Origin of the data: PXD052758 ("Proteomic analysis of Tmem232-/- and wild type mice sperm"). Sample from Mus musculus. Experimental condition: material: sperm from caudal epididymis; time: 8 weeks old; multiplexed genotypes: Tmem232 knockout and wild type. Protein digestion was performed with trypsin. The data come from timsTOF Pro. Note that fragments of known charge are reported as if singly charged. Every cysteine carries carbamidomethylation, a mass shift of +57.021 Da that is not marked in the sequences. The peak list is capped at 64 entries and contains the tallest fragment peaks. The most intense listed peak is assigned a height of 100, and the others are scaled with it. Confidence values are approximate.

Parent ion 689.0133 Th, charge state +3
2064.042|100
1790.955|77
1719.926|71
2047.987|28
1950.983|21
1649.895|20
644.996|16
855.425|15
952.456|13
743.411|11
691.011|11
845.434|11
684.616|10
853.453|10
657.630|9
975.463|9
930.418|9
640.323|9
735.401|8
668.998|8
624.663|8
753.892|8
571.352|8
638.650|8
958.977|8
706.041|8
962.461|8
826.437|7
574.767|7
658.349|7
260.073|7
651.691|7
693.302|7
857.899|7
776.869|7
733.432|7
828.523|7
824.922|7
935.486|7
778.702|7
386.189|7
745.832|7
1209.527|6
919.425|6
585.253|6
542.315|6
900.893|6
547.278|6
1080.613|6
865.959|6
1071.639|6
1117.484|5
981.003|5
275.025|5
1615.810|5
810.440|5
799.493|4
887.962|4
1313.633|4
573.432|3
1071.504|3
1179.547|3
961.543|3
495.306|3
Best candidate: NCAAYLKLRNWQWWR
Estimated confidence: confident
Calculated monoisotopic mass: 2064.0265 Da; Precursor mass error: -4.1 ppm; Share of listed intensity explained: 28%; Backbone bonds with an ion: 7 of 14; Precursor neutral mass: 2064.018 Da; Stretches of unproven order: A4-Y5, K7-R9, N10-Q12, W13-R15
Peak assignments: 547.278 = y3; 693.302 = b6; 743.411 = y10²⁺; 975.463 = y6; 1719.926 = y12; 1790.955 = y13; 1950.983 = y14